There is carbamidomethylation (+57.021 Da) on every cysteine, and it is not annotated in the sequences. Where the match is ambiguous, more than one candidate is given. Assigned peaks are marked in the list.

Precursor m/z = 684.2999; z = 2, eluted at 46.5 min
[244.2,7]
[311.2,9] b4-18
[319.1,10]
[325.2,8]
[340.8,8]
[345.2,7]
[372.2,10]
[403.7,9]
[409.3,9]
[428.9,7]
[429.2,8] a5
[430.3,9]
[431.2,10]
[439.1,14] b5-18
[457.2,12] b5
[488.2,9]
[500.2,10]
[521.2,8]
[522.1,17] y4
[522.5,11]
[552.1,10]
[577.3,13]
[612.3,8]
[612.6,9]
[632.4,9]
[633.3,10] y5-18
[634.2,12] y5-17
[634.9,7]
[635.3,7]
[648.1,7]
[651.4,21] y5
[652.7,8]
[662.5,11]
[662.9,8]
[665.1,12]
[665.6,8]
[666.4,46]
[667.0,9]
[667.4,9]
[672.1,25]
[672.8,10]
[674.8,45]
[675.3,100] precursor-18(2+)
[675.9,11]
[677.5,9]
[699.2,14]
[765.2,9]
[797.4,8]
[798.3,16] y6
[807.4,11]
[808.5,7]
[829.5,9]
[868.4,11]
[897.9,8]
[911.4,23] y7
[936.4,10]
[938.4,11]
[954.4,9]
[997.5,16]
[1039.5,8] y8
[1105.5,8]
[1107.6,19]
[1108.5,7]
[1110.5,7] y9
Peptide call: EAGAQLM[Oxidation]EPMM[Oxidation]K (prob. 0.55); EAGAQLM[Oxidation]EPM[Oxidation]MK (prob. 0.45)
Organism: Prymnesium parvum | Precursor neutral mass: 1366.585 Da

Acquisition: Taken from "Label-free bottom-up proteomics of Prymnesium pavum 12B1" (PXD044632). Sample organism: Prymnesium parvum. The sample: strain: 12B1; material: lyophilized cell pellet; extract: tryptic peptides (urea/SDS lysate). Proteolysis was carried out with trypsin. Note that the data were acquired on Orbitrap Fusion with CID fragmentation. Expect fragment mass errors of up to 0.5 m/z.